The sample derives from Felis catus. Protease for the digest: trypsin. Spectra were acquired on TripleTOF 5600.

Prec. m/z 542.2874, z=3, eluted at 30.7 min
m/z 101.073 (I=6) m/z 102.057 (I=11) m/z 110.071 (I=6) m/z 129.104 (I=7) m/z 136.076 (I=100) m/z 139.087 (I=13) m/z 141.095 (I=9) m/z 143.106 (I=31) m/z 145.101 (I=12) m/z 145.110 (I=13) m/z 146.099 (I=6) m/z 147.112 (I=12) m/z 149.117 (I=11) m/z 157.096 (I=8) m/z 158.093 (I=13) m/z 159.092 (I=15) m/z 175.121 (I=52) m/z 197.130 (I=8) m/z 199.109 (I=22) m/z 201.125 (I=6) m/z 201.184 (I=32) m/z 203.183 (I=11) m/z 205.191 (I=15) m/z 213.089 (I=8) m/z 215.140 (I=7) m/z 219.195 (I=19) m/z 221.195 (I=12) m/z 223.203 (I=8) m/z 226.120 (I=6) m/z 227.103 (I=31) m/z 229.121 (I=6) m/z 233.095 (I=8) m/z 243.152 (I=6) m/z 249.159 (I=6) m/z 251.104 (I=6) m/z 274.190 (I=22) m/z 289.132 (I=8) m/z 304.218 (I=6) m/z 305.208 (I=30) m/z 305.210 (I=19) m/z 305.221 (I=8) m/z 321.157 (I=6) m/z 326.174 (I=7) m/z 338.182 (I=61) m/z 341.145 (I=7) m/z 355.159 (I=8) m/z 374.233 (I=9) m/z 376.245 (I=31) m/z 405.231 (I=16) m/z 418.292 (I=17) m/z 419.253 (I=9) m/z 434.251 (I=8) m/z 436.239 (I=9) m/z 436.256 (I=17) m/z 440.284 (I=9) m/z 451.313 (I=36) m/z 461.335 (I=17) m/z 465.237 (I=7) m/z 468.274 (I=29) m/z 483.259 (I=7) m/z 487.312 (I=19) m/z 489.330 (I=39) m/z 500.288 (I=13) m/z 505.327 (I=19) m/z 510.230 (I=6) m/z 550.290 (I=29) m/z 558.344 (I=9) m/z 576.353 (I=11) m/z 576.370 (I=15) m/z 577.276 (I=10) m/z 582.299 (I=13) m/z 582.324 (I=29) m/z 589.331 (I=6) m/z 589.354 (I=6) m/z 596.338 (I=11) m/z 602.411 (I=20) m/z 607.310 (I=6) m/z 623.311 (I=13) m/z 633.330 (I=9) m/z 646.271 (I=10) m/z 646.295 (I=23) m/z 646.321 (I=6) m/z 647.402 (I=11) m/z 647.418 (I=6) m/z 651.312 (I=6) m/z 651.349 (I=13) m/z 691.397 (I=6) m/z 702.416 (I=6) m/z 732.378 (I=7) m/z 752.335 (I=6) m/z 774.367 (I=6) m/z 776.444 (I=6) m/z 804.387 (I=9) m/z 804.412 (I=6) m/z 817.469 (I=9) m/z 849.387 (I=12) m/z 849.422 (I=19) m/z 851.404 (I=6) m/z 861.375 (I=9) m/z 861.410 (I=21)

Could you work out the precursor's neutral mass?
Mass (neutral) 1623.840 Da, computed as (m/z − 1.00728) × 3.

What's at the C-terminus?
Arginine (R).

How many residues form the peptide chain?
Residues: 12.

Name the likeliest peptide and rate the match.
1) [iTRAQ8plex]-LSAAEPELGDYR (0.99)

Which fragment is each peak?
136.08: Imm-Y, 158.09: y1-NH3, 175.12: y1, 305.21: whole tag, 321.16: y2-NH3, 338.18: y2, 418.29: b1, 487.31: b2-H2O, 505.33: b2, 510.23: y4, 558.34: b3-H2O, 576.37: b3, 623.31: y5, 647.40: b4, 776.44: b5, 849.42: y7

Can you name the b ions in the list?
b1, b2, b3, b4 and b5.